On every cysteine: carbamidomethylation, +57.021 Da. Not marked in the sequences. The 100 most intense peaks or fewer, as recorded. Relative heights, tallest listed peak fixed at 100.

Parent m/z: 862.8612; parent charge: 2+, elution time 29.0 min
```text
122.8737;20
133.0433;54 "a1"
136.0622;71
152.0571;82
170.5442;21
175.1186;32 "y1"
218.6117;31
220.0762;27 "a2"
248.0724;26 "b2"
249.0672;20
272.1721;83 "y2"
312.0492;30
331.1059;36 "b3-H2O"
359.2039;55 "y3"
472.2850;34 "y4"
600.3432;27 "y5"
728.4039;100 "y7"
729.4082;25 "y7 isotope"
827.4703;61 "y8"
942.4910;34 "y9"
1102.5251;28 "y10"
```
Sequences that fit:
1. CSTGGCCDVGAQLSPR 99%
Mods: only the fixed ones; Bond coverage: 10 of 15; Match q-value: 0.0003; Taxon: Planoprotostelium fungivorum; Measured neutral mass: 1723.708 Da; Order not shown by the fragments: C1-S2, T3-C6, G10-A11

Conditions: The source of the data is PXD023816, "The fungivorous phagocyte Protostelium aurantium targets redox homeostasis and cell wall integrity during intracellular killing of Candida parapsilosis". The study covers Lodderomyces parapsilosis and Planoprotostelium fungivorum. Recorded for this sample: material: amoeba trophozoite cytoplasmic granules; medium: 2 mM phosphate buffer with Candida parapsilosis as food; extract: 2% acetic acid extract of membrane pellet, 10 kDa concentrated. Proteolysis was carried out with trypsin. Acquired on Q Exactive HF.